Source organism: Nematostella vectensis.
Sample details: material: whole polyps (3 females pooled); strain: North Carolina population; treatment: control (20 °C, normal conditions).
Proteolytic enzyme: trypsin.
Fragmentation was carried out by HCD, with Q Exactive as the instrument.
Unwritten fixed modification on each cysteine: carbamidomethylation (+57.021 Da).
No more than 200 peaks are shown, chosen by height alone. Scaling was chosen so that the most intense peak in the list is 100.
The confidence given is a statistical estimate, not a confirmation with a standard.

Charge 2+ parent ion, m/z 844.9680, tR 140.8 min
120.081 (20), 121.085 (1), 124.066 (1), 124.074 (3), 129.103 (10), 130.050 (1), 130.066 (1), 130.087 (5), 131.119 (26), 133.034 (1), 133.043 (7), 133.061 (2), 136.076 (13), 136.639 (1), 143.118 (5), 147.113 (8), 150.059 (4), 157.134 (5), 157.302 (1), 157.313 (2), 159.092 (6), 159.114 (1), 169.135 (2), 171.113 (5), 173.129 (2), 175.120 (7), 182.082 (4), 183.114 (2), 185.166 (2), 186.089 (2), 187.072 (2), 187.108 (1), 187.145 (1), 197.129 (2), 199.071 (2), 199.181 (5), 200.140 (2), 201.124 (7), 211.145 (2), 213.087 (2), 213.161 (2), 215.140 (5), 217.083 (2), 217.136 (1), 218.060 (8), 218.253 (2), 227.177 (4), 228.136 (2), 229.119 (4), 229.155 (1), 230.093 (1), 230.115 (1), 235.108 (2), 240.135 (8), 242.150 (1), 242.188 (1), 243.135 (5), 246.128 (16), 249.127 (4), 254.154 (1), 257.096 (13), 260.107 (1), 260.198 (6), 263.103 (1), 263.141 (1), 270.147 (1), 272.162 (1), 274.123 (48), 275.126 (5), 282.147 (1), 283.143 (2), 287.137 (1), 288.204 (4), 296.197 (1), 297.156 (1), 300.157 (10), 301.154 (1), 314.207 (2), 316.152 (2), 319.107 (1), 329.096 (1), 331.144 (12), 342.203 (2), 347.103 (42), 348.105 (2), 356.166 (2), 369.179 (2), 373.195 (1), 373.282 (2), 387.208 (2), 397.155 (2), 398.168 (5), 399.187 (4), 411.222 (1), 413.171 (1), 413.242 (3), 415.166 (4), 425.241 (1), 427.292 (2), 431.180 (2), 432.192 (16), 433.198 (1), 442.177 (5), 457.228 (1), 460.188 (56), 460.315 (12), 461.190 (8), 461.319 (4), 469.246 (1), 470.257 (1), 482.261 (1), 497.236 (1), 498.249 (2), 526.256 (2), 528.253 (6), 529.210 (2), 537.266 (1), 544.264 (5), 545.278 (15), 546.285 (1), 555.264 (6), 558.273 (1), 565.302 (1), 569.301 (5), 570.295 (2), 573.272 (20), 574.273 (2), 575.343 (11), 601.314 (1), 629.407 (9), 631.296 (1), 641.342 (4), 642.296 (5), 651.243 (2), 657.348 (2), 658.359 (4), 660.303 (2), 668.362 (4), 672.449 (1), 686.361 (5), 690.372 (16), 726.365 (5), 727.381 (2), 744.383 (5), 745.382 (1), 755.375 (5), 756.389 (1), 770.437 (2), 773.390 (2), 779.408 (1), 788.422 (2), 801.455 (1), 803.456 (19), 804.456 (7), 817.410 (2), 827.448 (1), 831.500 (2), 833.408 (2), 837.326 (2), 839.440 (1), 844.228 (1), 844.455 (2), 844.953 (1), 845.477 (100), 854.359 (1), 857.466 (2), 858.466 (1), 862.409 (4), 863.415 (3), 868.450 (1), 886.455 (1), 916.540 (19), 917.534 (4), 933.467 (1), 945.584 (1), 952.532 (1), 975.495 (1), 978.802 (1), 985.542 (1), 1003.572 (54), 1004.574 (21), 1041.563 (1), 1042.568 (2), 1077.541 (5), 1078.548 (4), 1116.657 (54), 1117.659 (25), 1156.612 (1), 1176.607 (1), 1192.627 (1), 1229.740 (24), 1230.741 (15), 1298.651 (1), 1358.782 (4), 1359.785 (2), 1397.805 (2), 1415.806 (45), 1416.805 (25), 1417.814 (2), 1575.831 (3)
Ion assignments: 129.103 [y1-H2O], 130.087 [y1-NH3], 133.043 [imm(C(cam))], 147.113 [y1], 173.129 [internal-LS-CO], 183.114 [internal-LS-H2O], 187.072 [internal-GE], 199.181 [internal-IL-CO], 201.124 [internal-LS], 215.140 [internal-EI-CO], 218.060 [internal-CG], 227.177 [internal-IL], 229.119 [internal-LD], 242.188 [y2-H2O], 243.135 [internal-EI], 246.128 [a2], 260.198 [y2], 274.123 [b2], 275.126 [b2 M+1], 282.147 [internal-GEI-H2O], 296.197 [internal-ILS-H2O], 300.157 [internal-GEI], 314.207 [internal-ILS], 316.152 [internal-DSL], 331.144 [b3], 342.203 [internal-LLD], 347.103 [internal-CGE], 348.105 [internal-CGE M+1], 373.282 [y3], 413.242 [internal-GEIL], 427.292 [internal-ILSL], 431.180 [internal-LDDS], 432.192 [a4], 433.198 [a4 M+1], 442.177 [b4-H2O], 457.228 [internal-LLDD], 460.188 [b4], 460.315 [y4], 461.190 [b4 M+1], 461.319 [y4 M+1], 545.278 [a5], 546.285 [a5 M+1], 555.264 [b5-H2O], 573.272 [b5], 574.273 [b5 M+1], 575.343 [y5], 658.359 [a6], 686.361 [b6], 690.372 [y6], 755.375 [b7-H2O], 773.390 [b7], 788.422 [y14 2+], 803.456 [y7], 804.456 [y7 M+1], 916.540 [y8], 1003.572 [y9], 1004.574 [y9 M+1], 1116.657 [y10], 1117.659 [y10 M+1], 1229.740 [y11], 1230.741 [y11 M+1], 1358.782 [y12], 1359.785 [y12 M+1], 1397.805 [y13-H2O], 1415.806 [y13], 1416.805 [y13 M+1], 1417.814 [y13 M+2], 1575.831 [y14]
Proposed peptides:
1. ICGEILSLLDDSLIK (99%)
PTMs: only the fixed ones; Molecular formula: C74H129N17O25S; Precursor error: +8.8 ppm; Intensity explained: 62%; Bond coverage: 14 of 14; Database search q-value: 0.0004; Protein match: 14-3-3 domain-containing protein (NEMVEDRAFT_v1g104509, A7S4S2); Species: Nematostella vectensis; Neutral mass: 1687.921 Da; Specificity: one end was not made by the enzyme